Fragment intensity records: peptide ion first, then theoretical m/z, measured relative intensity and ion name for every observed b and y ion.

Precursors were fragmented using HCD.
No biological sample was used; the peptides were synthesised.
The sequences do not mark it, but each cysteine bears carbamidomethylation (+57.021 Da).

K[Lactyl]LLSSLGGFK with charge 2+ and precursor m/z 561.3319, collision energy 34
(147.113 0.13) "y1"; (294.181 0.07) "y2"; (314.207 0.24) "b2"; (351.203 0.08) "y3"; (408.224 0.17) "y4";
(427.292 0.13) "b3"; (521.308 0.09) "y5"; (601.356 0.01) "b5"; (608.340 0.15) "y6"; (695.372 0.48) "y7";
(808.456 1.00) "y8"; (921.540 0.28) "y9"

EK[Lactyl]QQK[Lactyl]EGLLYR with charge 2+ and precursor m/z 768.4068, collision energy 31
(175.119 0.87) "y1"; (330.166 0.54) "b2"; (338.182 0.48) "y2"; (451.266 0.34) "y3"; (458.225 0.24) "b3";
(475.769 0.06) "y7^2+"; (564.350 0.15) "y4"; (586.283 0.09) "b4"; (603.828 0.02) "y9^2+"; (621.372 0.91) "y5";
(703.886 0.08) "y10^2+"; (750.414 1.00) "y6"; (786.399 0.08) "b5"; (950.531 0.85) "y7"; (1078.589 0.88) "y8";
(1085.547 0.01) "b8"; (1206.648 0.67) "y9"; (1361.695 0.02) "b10"

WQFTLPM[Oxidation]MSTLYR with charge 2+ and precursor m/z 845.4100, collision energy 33
(175.119 0.89) "y1"; (315.145 0.74) "b2"; (338.182 0.11) "y2"; (451.266 0.08) "y3"; (459.215 0.12) "y7^2+";
(462.214 0.15) "b3"; (507.741 0.17) "y8^2+"; (563.261 0.06) "b4"; (639.346 0.07) "y5"; (920.433 0.07) "b7";
(1014.475 1.00) "y8"; (1127.559 0.12) "y9"; (1228.606 0.13) "y10"; (1375.675 0.35) "y11"

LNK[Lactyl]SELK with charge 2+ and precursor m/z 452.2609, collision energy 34
(147.113 0.89) "y1"; (228.134 0.17) "b2"; (258.145 0.15) "b4^2+"; (260.197 0.55) "y2"; (389.239 0.10) "y3";
(395.719 0.02) "y6^2+"; (428.250 0.13) "b3"; (476.271 0.46) "y4"; (515.282 0.12) "b4"; (644.325 0.06) "b5";
(676.388 0.54) "y5"; (757.409 0.02) "b6"; (790.430 1.00) "y6"

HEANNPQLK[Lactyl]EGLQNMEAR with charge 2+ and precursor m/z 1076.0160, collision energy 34
(175.119 0.23) "y1"; (246.156 0.26) "y2"; (267.109 1.00) "b2"; (338.146 0.17) "b3"; (375.199 0.10) "y3";
(452.189 0.27) "b4"; (506.239 0.11) "y4"; (566.232 0.49) "b5"; (620.282 0.15) "y5"; (663.284 0.09) "b6";
(748.341 0.13) "y6"; (791.343 0.11) "b7"; (793.404 0.05) "y13^2+"; (861.425 0.08) "y7"; (904.427 0.08) "b8";
(918.446 0.50) "y8"; (1047.489 0.43) "y9"; (1104.543 0.04) "b9"; (1247.605 0.44) "y10"; (1360.689 0.34) "y11";
(1488.748 0.09) "y12"; (1585.800 0.88) "y13"; (1699.843 0.14) "y14"; (1813.886 0.10) "y15"; (1884.923 0.19) "y16"

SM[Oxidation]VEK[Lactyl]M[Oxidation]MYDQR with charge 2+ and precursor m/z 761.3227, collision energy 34
(175.119 0.51) "y1"; (235.075 0.81) "b2"; (303.178 1.00) "y2"; (334.143 0.24) "b3"; (418.204 0.12) "y3";
(463.186 0.06) "b4"; (581.268 0.25) "y4"; (712.308 0.23) "y5"; (859.344 0.24) "y6"; (1059.460 0.25) "y7";
(1188.502 0.34) "y8"; (1287.571 0.26) "y9"

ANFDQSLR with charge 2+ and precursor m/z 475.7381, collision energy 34
(175.119 0.79) "y1"; (186.087 0.56) "b2"; (288.203 0.20) "y2"; (375.235 0.38) "y3"; (448.183 0.04) "b4";
(503.294 0.98) "y4"; (618.321 0.86) "y5"; (765.389 1.00) "y6"; (879.432 0.08) "y7"

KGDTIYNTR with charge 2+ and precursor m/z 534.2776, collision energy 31
(175.119 0.40) "y1"; (186.124 0.10) "b2"; (258.145 0.05) "b5^2+"; (276.167 0.07) "y2"; (277.140 0.03) "y4^2+";
(301.151 0.21) "b3"; (333.682 0.01) "y5^2+"; (390.210 0.09) "y3"; (402.198 0.05) "b4"; (447.222 0.01) "b8^2+";
(515.282 0.08) "b5"; (553.273 0.31) "y4"; (666.357 0.22) "y5"; (678.346 0.03) "b6"; (767.405 0.31) "y6";
(792.389 0.01) "b7"; (882.432 0.26) "y7"; (939.453 1.00) "y8"

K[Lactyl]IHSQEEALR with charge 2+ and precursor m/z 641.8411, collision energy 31
(175.119 0.22) "y1"; (288.203 0.02) "y2"; (314.207 0.06) "b2"; (359.240 0.10) "y3"; (398.203 0.02) "b6^2+";
(416.712 0.01) "y7^2+"; (451.266 0.29) "b3"; (462.725 0.01) "b7^2+"; (485.241 1.00) "y8^2+"; (488.283 0.13) "y4";
(498.243 0.02) "b8^2+"; (538.298 0.06) "b4"; (541.783 0.07) "y9^2+"; (617.325 0.06) "y5"; (666.357 0.02) "b5";
(745.384 0.15) "y6"; (795.400 0.04) "b6"; (832.416 0.60) "y7"; (924.442 0.04) "b7"; (969.475 0.61) "y8";
(995.479 0.05) "b8"; (1082.559 0.05) "y9"; (1108.563 0.01) "b9"

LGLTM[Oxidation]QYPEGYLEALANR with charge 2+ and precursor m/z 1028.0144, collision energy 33
(171.113 0.02) "b2"; (175.119 0.04) "y1"; (284.197 0.01) "b3"; (289.162 0.03) "y2"; (360.199 0.06) "y3";
(385.245 0.02) "b4"; (473.283 0.04) "y4"; (532.280 0.02) "b5"; (544.320 0.10) "y5"; (616.817 0.02) "y11^2+";
(660.339 0.03) "b6"; (673.363 0.06) "y6"; (698.349 0.01) "y12^2+"; (786.447 0.05) "y7"; (823.402 0.02) "b7";
(949.510 0.03) "y8"; (971.472 0.01) "y17^2+"; (1006.532 0.13) "y9"; (1135.574 0.05) "y10"; (1232.627 1.00) "y11";
(1395.690 0.20) "y12"; (1523.749 0.07) "y13"; (1670.784 0.01) "y14"; (1771.832 0.01) "y15"